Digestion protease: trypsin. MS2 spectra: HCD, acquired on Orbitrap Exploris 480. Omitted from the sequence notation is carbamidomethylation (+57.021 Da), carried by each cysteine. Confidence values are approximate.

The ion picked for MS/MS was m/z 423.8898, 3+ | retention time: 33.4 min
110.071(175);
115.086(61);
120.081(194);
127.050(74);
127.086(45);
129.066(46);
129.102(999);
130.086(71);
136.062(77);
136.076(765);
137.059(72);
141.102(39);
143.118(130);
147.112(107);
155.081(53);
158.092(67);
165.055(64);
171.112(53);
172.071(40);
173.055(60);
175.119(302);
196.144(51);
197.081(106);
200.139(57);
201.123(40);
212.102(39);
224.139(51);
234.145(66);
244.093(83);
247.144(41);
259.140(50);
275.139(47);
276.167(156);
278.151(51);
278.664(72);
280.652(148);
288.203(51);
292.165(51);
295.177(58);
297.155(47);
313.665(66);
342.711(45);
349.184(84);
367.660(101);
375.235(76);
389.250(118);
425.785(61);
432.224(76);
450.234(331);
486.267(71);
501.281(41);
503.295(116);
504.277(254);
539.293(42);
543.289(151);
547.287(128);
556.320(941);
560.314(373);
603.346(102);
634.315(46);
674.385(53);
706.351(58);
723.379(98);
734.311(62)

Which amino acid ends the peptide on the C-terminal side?
R, arginine.

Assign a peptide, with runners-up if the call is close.
KTYGPYGNLTR
Confidence: 98%

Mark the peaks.
175.12 (y1 +R), 276.17 (y2 +T), 389.25 (y3 +L), 503.30 (y4 +N), 560.31 (y5 +G), 723.38 (y6 +Y), 450.23 (b4), 547.29 (b5 +P), 158.09 (y1-NH3), 259.14 (y2-NH3), 486.27 (y4-NH3), 543.29 (y5-NH3), 706.35 (y6-NH3), 432.22 (b4-H2O), 136.08 (Y immonium)

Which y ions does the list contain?
y1, y2, y3, y4, y5 and y6.

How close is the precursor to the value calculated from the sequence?
Error -3.0 ppm vs. calculated m/z 423.8911.